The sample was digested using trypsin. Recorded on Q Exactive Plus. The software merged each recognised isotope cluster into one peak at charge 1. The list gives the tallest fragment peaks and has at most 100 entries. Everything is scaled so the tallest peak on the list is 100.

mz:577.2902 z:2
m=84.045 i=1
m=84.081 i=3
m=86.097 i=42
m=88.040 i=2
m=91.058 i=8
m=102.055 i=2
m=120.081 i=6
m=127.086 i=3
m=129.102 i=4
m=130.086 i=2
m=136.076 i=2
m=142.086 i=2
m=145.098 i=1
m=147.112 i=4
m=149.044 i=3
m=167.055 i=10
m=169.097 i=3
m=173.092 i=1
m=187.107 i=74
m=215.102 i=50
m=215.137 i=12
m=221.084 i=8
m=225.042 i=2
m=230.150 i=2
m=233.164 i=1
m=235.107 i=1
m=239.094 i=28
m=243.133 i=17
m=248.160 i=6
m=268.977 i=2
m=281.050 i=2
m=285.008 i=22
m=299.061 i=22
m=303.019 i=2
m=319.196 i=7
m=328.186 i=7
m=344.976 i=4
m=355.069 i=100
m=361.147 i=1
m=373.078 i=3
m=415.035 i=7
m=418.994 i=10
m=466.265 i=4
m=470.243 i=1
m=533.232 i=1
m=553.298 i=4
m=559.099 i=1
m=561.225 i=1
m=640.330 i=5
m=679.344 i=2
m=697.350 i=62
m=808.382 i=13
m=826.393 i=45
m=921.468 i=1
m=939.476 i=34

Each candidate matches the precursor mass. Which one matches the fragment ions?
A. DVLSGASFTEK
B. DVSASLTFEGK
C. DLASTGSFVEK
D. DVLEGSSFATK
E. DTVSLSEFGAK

Answer: D (DVLEGSSFATK).

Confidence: firm
Interpreted peaks: 84.045 -> imm. E-H2O; 84.081 -> imm. K-NH3; 86.097 -> imm. L/I; 88.040 -> a1; 102.055 -> imm. E; 120.081 -> imm. F; 129.102 -> y1-H2O; 130.086 -> y1-NH3; 145.098 -> int. AT-CO; 147.112 -> y1; 173.092 -> int. AT; 187.107 -> a2; 215.102 -> b2; 215.137 -> int. LE-CO; 230.150 -> y2-H2O; 235.107 -> int. SF; 243.133 -> int. LE; 248.160 -> y2; 319.196 -> y3; 328.186 -> b3; 466.265 -> y4; 470.243 -> y9++; 553.298 -> y5; 640.330 -> y6; 679.344 -> y7-H2O; 697.350 -> y7; 808.382 -> y8-H2O; 826.393 -> y8; 921.468 -> y9-H2O; 939.476 -> y9